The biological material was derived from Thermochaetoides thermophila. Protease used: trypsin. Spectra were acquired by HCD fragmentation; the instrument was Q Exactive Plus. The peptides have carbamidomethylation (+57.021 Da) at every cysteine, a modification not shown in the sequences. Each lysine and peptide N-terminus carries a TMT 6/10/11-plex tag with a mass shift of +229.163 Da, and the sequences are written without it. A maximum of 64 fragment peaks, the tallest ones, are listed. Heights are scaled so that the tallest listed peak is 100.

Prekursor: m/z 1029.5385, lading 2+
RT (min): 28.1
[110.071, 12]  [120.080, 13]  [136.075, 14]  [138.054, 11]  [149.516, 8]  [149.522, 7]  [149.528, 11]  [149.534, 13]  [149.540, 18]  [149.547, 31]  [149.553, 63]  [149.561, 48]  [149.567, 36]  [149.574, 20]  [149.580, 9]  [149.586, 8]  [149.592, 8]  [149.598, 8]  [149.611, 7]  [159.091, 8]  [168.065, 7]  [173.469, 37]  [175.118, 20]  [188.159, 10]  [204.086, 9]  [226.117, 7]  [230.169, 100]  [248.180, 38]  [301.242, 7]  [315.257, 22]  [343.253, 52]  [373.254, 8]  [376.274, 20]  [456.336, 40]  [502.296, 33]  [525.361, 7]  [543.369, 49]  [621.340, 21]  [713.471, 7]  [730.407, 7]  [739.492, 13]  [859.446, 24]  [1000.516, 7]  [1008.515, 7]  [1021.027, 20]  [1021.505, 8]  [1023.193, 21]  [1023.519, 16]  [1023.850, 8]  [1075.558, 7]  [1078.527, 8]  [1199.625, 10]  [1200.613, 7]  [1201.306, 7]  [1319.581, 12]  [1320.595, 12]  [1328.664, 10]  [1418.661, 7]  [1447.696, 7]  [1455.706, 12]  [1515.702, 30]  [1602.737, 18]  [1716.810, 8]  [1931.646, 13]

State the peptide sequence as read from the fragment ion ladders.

The 2+ precursor at m/z 1029.5385 corresponds to a neutral mass of 2057.062 Da.

Take water plus a proton (19.018) as the start and read the y series from the C-terminus:
y1 175.118: +156.100 = R
y3 373.254: +198.136 = maybe V + V
y4 502.296: +129.042 = E
y6 730.407: +228.111 = possibly D + L/I, or E + V, or M + P
y7 859.446: +129.039 = E
y(n) 1319.581: +460.135 = an unresolved gap
y(n) 1418.661: +99.080 = V
y(n) 1515.702: +97.041 = P
y(n) 1602.737: +87.035 = S
From the final y ion to the full peptide (MH+): 455.33 = maybe L/I + L/I, after taking off the terminal +229.16

For the b series, read from the N-terminus and start from a proton (1.007):
b1 343.253: +342.246 = L/I with the terminal +229.16
b2 456.336: +113.083 = L/I
b3 543.369: +87.033 = S
b5 739.492: +196.123 = possibly P + V
b(n) 1199.625: +460.133 = an unresolved gap
b(n) 1328.664: +129.039 = E

That gives LLSPV(460.133 Da)E(228.111 Da)E(198.136 Da)R; these steps do not settle the rest. I and L are not distinguished.

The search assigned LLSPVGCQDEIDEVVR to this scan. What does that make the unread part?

GC(cam)QD accounts for the 460.133 gap (calc. 460.138).
ID accounts for the 228.111 gap (calc. 228.111).
VV accounts for the 198.136 gap (calc. 198.137).
Total: 2057.067 Da calculated, 2057.062 Da from the precursor.

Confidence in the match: 0.99
Explained peaks: 175.118 y1, 230.169 intact tag, 315.257 a1, 343.253 b1, 373.254 y3, 456.336 b2, 502.296 y4, 525.361 b3-H2O, 543.369 b3, 730.407 y6, 739.492 b5, 859.446 y7, 1021.027 precursor-NH3^2+, 1199.625 b9, 1319.581 y11, 1320.595 y11 M+1, 1328.664 b10, 1418.661 y12, 1515.702 y13, 1602.737 y14